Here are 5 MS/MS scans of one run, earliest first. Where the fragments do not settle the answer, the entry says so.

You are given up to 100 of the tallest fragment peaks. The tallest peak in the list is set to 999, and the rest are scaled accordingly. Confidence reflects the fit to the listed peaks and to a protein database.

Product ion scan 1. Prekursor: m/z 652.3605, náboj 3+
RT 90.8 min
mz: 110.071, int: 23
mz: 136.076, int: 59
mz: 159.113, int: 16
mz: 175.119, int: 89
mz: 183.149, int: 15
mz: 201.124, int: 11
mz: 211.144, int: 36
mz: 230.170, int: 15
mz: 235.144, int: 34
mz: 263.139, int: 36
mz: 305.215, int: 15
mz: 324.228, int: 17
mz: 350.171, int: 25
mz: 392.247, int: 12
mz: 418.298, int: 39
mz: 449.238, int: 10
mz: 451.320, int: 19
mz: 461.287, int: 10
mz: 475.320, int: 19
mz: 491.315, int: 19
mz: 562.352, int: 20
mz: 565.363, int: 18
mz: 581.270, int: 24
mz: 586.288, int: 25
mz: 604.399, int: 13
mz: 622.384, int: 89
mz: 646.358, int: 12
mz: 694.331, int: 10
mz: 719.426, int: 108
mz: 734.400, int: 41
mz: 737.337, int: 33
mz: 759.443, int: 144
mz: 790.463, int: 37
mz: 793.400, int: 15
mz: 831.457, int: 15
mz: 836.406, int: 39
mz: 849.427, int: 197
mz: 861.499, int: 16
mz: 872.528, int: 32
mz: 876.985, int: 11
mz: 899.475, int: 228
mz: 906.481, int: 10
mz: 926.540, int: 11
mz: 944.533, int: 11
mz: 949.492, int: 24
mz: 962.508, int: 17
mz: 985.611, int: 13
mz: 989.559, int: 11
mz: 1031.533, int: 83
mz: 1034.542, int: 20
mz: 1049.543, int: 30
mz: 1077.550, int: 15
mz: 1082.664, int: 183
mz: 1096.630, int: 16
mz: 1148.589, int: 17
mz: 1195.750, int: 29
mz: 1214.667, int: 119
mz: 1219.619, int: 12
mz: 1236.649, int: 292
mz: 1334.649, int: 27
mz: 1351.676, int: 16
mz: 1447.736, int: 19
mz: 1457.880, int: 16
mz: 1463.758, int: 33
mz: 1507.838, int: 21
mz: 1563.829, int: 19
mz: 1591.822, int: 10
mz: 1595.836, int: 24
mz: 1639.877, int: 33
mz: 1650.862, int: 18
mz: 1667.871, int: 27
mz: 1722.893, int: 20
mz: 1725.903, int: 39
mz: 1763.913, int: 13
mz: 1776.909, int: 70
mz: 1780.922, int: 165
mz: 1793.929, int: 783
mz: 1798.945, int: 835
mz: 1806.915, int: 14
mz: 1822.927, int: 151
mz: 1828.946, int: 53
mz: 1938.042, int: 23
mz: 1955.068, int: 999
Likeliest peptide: unidentified

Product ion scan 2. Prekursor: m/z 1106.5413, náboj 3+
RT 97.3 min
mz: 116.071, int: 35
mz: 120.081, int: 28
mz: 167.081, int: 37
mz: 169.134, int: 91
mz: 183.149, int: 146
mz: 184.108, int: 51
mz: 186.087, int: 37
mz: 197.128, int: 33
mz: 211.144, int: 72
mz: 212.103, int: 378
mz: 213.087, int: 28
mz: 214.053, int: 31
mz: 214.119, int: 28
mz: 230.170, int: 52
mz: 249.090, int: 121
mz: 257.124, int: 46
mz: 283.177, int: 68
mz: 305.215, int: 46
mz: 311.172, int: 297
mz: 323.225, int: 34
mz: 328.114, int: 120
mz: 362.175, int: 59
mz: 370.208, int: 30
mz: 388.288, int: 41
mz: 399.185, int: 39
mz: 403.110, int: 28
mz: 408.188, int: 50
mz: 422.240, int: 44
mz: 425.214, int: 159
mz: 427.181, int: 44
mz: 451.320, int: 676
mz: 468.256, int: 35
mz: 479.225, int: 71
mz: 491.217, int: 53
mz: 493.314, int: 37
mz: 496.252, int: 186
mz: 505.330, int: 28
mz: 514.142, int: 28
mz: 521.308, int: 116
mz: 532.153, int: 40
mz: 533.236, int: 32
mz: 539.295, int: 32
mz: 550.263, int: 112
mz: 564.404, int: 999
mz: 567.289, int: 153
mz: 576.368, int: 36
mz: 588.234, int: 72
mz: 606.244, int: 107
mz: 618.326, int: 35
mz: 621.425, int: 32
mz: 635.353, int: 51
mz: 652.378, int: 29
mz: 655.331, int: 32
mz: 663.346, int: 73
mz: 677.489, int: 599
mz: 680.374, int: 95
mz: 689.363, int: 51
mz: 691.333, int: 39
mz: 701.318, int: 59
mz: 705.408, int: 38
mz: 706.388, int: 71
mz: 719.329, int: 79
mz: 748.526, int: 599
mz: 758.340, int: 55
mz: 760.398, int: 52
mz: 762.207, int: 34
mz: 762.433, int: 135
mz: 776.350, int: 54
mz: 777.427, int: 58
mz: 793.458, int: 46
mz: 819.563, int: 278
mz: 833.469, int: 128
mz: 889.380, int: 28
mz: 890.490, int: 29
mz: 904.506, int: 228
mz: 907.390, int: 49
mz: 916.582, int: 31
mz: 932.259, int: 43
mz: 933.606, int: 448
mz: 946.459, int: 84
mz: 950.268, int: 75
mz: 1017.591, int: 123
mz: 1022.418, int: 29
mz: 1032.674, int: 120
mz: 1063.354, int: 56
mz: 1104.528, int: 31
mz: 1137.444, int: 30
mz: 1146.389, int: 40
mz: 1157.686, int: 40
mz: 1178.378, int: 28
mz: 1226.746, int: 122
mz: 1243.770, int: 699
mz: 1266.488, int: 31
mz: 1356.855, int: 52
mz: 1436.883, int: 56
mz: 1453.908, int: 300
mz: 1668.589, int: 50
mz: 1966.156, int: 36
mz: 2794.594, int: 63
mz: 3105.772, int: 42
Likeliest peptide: TM[+15.9949]LEDLGMDDEGDDDPVPLPNVNAAILK[+304.2071] (high)
Identified fragments:
  169.134 internal PV-CO
  183.149 internal PL-CO
  184.108 internal PN-CO
  186.087 internal NA
  197.128 internal PV
  211.144 internal PL
  212.103 internal PN
  213.087 internal DP
  214.119 internal NV
  249.090 b2+
  257.124 internal NAA
  305.215 whole tag
  311.172 internal PNV
  328.114 internal DDP
  362.175 b3+
  370.208 internal NAAI
  403.110 internal GDDD
  422.240 internal PLPN
  425.214 internal PNVN
  427.181 internal DDPV
  451.320 y1+
  491.217 b4+
  496.252 internal PNVNA
  521.308 internal PLPNV
  564.404 y2+
  567.289 internal PNVNAA
  588.234 b5-H2O+
  606.244 b5+
  635.353 internal PLPNVN
  655.331 b6-CH4SO+
  677.489 y3+
  691.333 a6+
  701.318 b6-H2O+
  719.329 b6+
  748.526 y4+
  758.340 b7-H2O+
  776.350 b7+
  819.563 y5+
  889.380 b8-H2O+
  907.390 b8+
  916.582 y6-NH3+
  933.606 y6+
  1022.418 b9+
  1032.674 y7+
  1137.444 b10+
  1226.746 y9-NH3+
  1243.770 y9+
  1266.488 b11+
  1356.855 y10+
  1436.883 y11-NH3+
  1453.908 y11+
  1668.589 b15+

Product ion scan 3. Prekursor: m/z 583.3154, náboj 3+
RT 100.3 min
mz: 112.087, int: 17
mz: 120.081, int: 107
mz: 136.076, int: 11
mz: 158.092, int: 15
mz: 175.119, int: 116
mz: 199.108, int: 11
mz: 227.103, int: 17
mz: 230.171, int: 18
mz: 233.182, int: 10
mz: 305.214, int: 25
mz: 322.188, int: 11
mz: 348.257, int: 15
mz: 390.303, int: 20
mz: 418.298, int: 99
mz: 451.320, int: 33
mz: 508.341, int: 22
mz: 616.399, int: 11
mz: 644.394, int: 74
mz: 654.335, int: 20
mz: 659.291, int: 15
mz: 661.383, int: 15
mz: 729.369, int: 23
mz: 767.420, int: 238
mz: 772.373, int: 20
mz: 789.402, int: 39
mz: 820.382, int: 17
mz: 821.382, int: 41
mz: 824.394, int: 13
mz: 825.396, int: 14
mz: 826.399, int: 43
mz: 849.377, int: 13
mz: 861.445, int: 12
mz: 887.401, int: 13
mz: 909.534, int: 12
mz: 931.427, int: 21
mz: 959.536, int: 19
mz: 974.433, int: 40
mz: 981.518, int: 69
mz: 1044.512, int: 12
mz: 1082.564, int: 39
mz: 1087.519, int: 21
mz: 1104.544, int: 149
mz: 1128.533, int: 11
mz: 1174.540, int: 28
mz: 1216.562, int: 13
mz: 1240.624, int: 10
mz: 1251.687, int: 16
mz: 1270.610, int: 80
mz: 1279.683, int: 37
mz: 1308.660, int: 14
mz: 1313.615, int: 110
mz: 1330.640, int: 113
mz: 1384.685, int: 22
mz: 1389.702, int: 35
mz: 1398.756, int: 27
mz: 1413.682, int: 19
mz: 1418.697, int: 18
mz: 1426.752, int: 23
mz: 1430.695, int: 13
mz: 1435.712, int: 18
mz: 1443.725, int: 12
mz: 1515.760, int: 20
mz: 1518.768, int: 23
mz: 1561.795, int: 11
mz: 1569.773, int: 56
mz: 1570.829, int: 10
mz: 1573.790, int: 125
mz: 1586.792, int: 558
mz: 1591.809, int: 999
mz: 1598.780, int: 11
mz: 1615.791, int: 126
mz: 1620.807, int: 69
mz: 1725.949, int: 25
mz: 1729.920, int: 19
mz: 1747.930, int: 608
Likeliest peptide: [+304.2071]-LPELSDLGQFFR plus a sodium ion in place of a proton (+21.982 Da), site not determined (fairly high)
Identified fragments:
  112.087 imm. R-NH3
  120.081 imm. F
  158.092 y1-NH3+
  175.119 y1+
  305.214 whole tag
  322.188 y2+
  390.303 a1+
  418.298 b1+
  616.399 a3+
  644.394 b3+
  654.335 y5+
  767.420 y6+
  887.401 y7-NH3+
  974.433 y8-NH3+
  981.518 b6+
  1087.519 y9-NH3+
  1104.544 y9+
  1216.562 y10-NH3+
  1251.687 a9+
  1279.683 b9+
  1313.615 y11-NH3+
  1330.640 y11+
  1398.756 a10+
  1426.752 b10+
  1747.930 parent+

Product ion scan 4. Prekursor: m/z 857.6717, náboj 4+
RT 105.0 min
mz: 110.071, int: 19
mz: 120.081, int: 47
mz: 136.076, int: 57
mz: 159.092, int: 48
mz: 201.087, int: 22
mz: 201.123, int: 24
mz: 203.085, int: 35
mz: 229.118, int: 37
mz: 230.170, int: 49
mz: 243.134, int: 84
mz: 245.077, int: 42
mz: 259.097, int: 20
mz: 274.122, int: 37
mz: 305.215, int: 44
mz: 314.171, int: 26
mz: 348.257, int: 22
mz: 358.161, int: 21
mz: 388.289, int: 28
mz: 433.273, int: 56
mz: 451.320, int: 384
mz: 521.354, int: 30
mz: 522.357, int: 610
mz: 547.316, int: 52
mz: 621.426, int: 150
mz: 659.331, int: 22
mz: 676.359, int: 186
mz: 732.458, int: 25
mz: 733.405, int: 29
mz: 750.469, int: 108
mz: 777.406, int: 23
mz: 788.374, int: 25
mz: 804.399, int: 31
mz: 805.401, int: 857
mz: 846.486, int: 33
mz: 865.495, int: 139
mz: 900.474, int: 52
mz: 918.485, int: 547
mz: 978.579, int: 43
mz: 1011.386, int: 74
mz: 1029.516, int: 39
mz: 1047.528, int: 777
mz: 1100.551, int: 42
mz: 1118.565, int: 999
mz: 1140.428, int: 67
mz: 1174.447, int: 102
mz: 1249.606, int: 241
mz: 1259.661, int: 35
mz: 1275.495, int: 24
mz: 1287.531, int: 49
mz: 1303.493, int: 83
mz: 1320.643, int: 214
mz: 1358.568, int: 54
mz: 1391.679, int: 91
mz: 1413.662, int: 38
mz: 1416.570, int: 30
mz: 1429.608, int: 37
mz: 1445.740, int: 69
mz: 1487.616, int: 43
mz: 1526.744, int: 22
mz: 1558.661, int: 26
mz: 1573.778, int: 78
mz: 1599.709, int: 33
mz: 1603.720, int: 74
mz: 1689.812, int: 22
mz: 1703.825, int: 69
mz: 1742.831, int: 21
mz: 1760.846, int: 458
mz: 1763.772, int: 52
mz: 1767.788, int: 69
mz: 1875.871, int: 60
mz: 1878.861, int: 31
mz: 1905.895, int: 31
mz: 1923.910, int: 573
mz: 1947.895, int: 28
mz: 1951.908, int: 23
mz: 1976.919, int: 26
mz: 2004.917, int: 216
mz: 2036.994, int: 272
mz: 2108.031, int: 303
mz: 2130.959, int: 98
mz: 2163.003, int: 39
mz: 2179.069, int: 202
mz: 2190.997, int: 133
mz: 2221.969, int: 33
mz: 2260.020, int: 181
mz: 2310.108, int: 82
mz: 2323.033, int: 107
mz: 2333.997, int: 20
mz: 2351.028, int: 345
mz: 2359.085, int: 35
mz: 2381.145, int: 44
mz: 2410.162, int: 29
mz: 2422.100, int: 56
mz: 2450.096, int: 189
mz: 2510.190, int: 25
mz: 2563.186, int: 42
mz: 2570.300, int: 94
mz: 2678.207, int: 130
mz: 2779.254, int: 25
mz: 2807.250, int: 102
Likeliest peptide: [+304.2071]-QNEEIEAMAAIYGEEWC[+57.0215]VIDEVAK[+304.2071] + a sodium ion in place of a proton (+21.982 Da) (site open) (fairly high)
Identified fragments:
  136.076 imm. Y
  159.092 imm. W
  201.087 internal EA
  201.123 internal ID-CO
  203.085 internal AM
  229.118 internal ID
  243.134 internal EI
  245.077 internal DE
  274.122 internal AMA
  305.215 whole tag
  314.171 internal IEA
  358.161 internal IDE
  433.273 b1+
  451.320 y1+
  522.357 y2+
  547.316 b2+
  621.426 y3+
  659.331 b3-NH3+
  676.359 b3+
  732.458 y4-H2O+
  750.469 y4+
  777.406 a4+
  788.374 b4-NH3+
  805.401 b4+
  865.495 y5+
  900.474 b5-H2O+
  918.485 b5+
  978.579 y6+
  1029.516 b6-H2O+
  1047.528 b6+
  1100.551 b7-H2O+
  1118.565 b7+
  1249.606 b8+
  1320.643 b9+
  1391.679 b10+
  1703.825 y11+
  1742.831 y12-H2O+
  1760.846 y12+
  1875.871 b14+
  1905.895 y13-H2O+
  1923.910 y13+
  1976.919 a15+
  2004.917 b15+
  2036.994 y14+
  2108.031 y15+
  2163.003 a16+
  2179.069 y16+
  2190.997 b16+
  2310.108 y17+
  2323.033 a17+
  2333.997 b17-NH3+
  2351.028 b17+
  2381.145 y18+
  2422.100 a18+
  2450.096 b18+
  2510.190 y19+
  2563.186 b19+
  2678.207 b20+
  2779.254 a21+
  2807.250 b21+

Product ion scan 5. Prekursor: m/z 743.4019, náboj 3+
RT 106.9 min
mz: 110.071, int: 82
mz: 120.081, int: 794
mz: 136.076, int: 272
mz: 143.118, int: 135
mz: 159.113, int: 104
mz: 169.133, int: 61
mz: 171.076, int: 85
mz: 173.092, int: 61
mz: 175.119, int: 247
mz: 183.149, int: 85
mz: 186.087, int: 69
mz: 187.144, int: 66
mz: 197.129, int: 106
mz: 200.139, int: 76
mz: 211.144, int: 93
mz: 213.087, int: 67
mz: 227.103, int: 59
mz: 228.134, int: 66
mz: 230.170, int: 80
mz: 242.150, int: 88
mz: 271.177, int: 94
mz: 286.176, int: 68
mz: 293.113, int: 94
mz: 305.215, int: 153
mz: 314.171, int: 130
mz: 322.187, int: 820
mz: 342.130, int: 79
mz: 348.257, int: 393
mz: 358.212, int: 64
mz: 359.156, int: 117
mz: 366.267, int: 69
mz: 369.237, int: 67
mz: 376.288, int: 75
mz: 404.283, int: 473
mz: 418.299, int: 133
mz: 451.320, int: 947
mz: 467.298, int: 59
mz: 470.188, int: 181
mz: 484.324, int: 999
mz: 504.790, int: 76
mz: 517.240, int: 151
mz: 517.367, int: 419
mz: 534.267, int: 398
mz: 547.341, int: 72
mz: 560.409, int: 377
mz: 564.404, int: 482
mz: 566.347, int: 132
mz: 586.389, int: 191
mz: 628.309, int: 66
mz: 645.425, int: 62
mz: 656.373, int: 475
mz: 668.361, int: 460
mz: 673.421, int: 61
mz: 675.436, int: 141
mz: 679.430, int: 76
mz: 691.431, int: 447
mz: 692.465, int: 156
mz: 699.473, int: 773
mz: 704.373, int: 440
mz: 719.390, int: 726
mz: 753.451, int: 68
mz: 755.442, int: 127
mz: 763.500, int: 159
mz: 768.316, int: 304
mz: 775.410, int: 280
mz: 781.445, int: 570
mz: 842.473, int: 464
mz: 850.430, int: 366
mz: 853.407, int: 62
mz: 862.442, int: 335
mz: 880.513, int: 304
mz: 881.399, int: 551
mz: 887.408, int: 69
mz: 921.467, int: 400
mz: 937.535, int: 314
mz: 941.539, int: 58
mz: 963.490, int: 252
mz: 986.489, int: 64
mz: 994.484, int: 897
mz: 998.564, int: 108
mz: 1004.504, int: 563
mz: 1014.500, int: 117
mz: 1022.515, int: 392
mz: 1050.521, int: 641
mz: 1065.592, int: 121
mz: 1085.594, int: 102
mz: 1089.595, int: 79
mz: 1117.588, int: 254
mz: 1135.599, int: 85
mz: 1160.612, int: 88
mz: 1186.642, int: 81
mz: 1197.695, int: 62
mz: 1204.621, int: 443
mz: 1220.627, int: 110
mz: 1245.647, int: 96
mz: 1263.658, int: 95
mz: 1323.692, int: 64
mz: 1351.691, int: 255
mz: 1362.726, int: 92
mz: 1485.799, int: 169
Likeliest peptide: [+304.2071]-VIC[+47.9847]LVGAGISTSAGIPDFR (fairly high)
Identified fragments:
  120.081 imm. F
  175.119 y1+
  186.087 internal GAG
  228.134 internal VGA
  242.150 internal AGI
  305.215 whole tag
  322.187 y2+
  376.288 a1+
  404.283 b1+
  517.240 y4-NH3+
  517.367 b2+
  534.267 y4+
  668.361 b3+
  704.373 y6+
  753.451 a4+
  775.410 y7+
  781.445 b4+
  862.442 y8+
  880.513 b5+
  937.535 b6+
  963.490 y9+
  1050.521 y10+
  1065.592 b8+
  1220.627 y12+

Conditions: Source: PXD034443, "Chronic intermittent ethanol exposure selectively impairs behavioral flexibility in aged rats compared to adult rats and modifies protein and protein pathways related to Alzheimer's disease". Source species: Rattus norvegicus. Recorded for this sample: material: hippocampus; time: young adult (8 weeks old at start); tmt mix: ethanol gavage and water gavage rats; fraction: 14. Proteolysis was carried out with trypsin. Instrument: Q Exactive HF.